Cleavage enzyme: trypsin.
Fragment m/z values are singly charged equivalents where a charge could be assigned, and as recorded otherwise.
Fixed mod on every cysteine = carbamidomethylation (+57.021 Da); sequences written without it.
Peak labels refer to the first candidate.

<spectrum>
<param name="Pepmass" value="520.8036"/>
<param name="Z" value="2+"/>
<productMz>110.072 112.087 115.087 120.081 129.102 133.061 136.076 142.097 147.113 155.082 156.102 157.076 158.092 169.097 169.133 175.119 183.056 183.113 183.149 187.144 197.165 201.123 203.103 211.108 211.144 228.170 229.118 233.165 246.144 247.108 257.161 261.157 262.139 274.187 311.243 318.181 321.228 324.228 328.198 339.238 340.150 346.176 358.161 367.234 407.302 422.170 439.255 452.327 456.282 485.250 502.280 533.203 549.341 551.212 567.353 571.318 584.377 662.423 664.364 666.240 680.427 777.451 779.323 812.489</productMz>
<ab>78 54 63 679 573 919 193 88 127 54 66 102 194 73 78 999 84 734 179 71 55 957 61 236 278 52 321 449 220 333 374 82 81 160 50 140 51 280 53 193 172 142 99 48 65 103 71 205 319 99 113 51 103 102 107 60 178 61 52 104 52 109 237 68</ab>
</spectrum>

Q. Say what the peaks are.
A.
133.061: y1+
201.123: a2+
211.108: b2-H2O+
229.118: b2+
246.144: y2+
324.228: PIL internal
339.238: KPI internal
340.150: b3-H2O+
358.161: b3+
439.255: y4-NH3+
452.327: KPIL internal
456.282: y4+
567.353: y5-NH3+
584.377: y5+
664.364: b6-H2O+
777.451: b7-H2O+
812.489: y7+

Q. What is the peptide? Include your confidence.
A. EVEVKPILN
Match confidence: 99%